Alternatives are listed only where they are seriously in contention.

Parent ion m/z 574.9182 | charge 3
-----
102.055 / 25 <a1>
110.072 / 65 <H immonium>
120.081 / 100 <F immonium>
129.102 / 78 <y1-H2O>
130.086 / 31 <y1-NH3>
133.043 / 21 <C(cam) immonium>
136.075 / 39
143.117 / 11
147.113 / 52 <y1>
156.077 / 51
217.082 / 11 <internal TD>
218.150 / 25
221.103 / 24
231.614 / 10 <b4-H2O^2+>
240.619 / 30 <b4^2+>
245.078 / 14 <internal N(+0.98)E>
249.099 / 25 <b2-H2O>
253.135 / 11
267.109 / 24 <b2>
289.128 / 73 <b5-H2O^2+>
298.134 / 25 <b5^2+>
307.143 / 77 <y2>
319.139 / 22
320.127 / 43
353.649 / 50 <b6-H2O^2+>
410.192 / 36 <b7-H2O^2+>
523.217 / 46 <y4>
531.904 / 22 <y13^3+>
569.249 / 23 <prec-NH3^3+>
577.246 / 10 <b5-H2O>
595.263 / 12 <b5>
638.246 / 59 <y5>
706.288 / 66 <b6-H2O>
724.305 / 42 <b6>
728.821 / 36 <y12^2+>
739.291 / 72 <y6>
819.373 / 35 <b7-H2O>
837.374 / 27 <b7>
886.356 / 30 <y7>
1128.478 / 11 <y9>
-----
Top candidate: EHGRN(+0.98)ELFTDSEC(+57.02)K - 99%
Modified residues: deamidation on N5 and carbamidomethylation on C13
Molecular formula: C70H107N21O28S
Calculated mass: 1721.7315 Da
Intensity explained: 84%
Backbone bonds with an ion: 11 of 13
Protein: Malonyl-CoA decarboxylase, mitochondrial (MLYCD, O95822)
Protein positions: 348-361
Order not fixed by the main ion series: G3-R4, S11-E12

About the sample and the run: Sample species: Homo sapiens. Sample conditions: method: Q Exactive, LC-MS/MS. Protein cleavage by trypsin. The fragments were produced by HCD.